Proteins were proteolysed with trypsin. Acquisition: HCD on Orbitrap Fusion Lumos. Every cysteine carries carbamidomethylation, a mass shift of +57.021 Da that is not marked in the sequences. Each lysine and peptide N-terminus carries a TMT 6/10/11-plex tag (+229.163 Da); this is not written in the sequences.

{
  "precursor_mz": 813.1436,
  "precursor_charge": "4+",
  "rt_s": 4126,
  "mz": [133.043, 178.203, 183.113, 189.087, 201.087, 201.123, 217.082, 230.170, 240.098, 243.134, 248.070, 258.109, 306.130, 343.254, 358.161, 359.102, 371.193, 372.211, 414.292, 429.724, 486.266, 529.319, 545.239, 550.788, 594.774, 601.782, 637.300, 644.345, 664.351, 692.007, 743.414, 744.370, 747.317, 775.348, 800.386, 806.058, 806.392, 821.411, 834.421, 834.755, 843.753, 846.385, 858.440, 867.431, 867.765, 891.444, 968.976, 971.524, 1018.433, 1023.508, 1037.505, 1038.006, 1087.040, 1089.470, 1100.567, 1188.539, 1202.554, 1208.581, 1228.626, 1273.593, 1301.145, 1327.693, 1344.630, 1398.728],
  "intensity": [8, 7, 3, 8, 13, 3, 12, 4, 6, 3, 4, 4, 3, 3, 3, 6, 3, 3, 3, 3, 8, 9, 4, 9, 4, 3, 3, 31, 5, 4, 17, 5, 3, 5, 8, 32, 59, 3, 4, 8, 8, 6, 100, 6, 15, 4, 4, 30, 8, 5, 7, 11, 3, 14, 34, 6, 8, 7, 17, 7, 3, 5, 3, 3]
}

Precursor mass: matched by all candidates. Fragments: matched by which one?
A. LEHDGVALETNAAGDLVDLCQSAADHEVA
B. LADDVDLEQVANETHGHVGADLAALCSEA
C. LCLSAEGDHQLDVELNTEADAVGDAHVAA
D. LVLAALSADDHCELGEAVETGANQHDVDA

B. Compare the matched b and y ions: 1 for A, 20 for B, 2 for C and 1 for D.

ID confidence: high
Annotated peaks: 858.440 b6 | 806.392 b21+++ iso1 | 1100.567 b8 | 806.058 b21+++ | 644.345 b4 | 971.524 b7 | 743.414 b5 | 1228.626 b9 | 867.765 b23+++ iso1 | 201.087 y2-H2O | 217.082 internal SE | 1038.006 b17++ iso1 | 529.319 b3 | 843.753 b22+++ | 133.043 C(cam) immonium | 189.087 internal SE-CO | 1208.581 b21++ | 1037.505 b17++ | 867.431 b23+++ | 240.098 internal EQ-H2O | 1327.693 b10 | 230.170 tag ion | 258.109 internal EQ | 248.070 internal CS | 692.007 b17+++ | 968.976 b16++ | 243.134 internal LE | 1398.728 b11 | 343.254 b1 | 1087.040 b18++ | 306.130 y3 | 371.193 internal LEQ | 358.161 internal DLE | 414.292 b2